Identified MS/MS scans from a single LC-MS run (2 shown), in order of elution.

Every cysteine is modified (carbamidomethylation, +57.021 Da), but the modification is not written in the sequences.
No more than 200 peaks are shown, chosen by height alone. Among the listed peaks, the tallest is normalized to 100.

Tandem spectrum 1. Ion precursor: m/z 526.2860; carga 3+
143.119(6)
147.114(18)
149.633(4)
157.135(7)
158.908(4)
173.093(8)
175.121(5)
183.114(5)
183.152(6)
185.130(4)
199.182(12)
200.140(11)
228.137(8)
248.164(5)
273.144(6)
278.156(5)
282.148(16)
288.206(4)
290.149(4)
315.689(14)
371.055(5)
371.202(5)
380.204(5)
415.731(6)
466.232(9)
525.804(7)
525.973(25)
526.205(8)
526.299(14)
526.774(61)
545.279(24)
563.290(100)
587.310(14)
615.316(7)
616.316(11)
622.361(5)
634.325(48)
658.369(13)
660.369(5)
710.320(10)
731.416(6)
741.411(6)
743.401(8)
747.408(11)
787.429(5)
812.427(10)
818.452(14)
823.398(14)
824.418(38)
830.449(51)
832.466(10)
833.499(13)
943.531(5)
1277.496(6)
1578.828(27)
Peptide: MQK(me)E(me)ITALAPSTMK
Probability: 85%
Alternatives: another sequence or form [15%]
Order taken from the database: M1-E4, S11-T12
Peak identities: y1 = 147.114; y2 = 278.156; y4 = 466.232; y5 = 563.290; y5(2+) = 282.148; y6 = 634.325; y7 = 747.408; y8 = 818.452; b4 = 545.279; b4(2+) = 273.144; b5 = 658.369; b6(2+) = 380.204; b7 = 830.449; b7(2+) = 415.731; b8 = 943.531; y6-18 = 616.316; b6-18 = 741.411; b6-18(2+) = 371.202; b7-18 = 812.427; int(AL-28) = 157.135; int(TA) = 173.093; int(AL) = 185.130

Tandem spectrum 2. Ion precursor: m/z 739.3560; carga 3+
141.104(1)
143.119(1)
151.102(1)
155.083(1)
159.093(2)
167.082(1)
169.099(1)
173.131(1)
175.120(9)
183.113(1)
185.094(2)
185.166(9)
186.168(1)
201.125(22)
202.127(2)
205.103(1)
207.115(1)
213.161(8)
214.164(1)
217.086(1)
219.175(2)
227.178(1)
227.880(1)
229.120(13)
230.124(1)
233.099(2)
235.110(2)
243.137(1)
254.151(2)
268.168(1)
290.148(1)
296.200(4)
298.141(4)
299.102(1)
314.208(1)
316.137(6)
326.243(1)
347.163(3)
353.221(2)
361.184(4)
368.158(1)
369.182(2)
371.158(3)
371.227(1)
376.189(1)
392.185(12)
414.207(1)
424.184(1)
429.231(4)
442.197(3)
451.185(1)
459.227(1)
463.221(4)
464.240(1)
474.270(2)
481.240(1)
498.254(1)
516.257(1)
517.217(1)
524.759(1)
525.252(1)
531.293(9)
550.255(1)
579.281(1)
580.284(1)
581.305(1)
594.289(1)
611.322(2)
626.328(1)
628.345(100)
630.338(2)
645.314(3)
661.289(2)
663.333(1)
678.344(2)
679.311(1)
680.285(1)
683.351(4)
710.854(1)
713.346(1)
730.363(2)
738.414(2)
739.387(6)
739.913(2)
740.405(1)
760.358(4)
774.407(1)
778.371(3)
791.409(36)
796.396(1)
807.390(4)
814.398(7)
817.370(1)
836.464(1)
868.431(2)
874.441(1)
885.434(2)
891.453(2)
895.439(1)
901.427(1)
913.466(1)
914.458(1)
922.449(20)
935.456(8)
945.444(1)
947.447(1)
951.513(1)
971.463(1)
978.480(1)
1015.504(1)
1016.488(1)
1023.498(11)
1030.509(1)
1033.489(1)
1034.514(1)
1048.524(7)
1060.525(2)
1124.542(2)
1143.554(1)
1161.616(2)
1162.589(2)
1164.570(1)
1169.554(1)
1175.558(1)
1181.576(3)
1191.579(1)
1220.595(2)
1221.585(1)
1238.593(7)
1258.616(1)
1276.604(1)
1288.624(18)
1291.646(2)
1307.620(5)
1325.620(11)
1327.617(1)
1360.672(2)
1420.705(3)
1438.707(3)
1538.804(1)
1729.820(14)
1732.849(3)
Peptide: DLYAN(deam)TVLSGGTTMYPGIADR
Probability: 95%
Order taken from the database: D1-L2, N5-V7
Peak identities: y1 = 175.120; y2 = 290.148; y3 = 361.184; y4 = 474.270; y5 = 531.293; y6 = 628.345; y7 = 791.409; y8 = 922.449; y9 = 1023.498; y10 = 1124.542; y11 = 1181.576; y12 = 1238.593; y13 = 1325.620; y14 = 1438.707; b2 = 229.120; b3 = 392.185; b4 = 463.221; b7 = 778.371; b8 = 891.453; b9 = 978.480; y6-17 = 611.322; y12-18 = 1220.595; y13-18 = 1307.620; y14-18 = 1420.705; y14-18(2+) = 710.854; y17-18(2+) = 868.431; b6-18 = 661.289; b7-18 = 760.358; b12-18 = 1175.558; b13-18 = 1276.604; a2 = 201.125; int(PG) = 155.083; int(VL-28) = 185.166; int(TM-28) = 205.103; int(YA-28) = 207.115; int(VL) = 213.161; int(TM) = 233.099; int(YA) = 235.110; int(PGI) = 268.168; int(TVL-18) = 296.200; int(TVL) = 314.208; int(YAN(deam)T) = 451.185; int(VL-28) M+1 = 186.168; a2 M+1 = 202.127; int(VL) M+1 = 214.164; b2 M+1 = 230.124

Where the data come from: Organism(s): Homo sapiens. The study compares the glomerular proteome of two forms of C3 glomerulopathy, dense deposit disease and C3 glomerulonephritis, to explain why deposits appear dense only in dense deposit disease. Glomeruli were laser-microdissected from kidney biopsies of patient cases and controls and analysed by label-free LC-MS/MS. Digestion: trypsin.